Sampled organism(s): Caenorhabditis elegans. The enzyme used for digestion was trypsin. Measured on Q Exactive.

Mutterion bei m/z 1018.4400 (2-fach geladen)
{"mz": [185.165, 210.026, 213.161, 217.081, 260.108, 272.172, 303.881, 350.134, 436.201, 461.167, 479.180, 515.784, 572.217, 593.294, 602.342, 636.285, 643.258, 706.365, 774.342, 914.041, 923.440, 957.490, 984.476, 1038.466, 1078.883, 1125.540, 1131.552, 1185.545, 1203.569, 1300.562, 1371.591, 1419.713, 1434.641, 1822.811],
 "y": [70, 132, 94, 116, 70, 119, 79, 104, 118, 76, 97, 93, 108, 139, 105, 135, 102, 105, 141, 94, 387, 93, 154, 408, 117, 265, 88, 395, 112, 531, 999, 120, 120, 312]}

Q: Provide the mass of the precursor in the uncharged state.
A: Using (m/z − 1.00728) × 2, the mass is 2034.865 Da.

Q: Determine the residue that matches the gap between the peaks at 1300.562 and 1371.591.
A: The residue mass of alanine (A) is 71.037, which matches the gap of 71.029.

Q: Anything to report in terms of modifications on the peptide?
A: Yes. Present: carbamidomethylation on C14.

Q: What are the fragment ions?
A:
ion	m/z
y2 +PR	272.17
y5 +C(cam)GF	636.29
y8 +STV	923.44
y9 +D	1038.47
y10 +F	1185.55
y11 +D	1300.56
y12 +A	1371.59
b2 +TD	217.08
b4 +FD	479.18
b4-H2O	461.17
internal-VC(cam)	260.11
internal-FDS	350.13

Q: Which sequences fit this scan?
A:
1. TDFDSVADFDSTVC(cam)GFPR [99%]

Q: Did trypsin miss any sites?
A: It has none.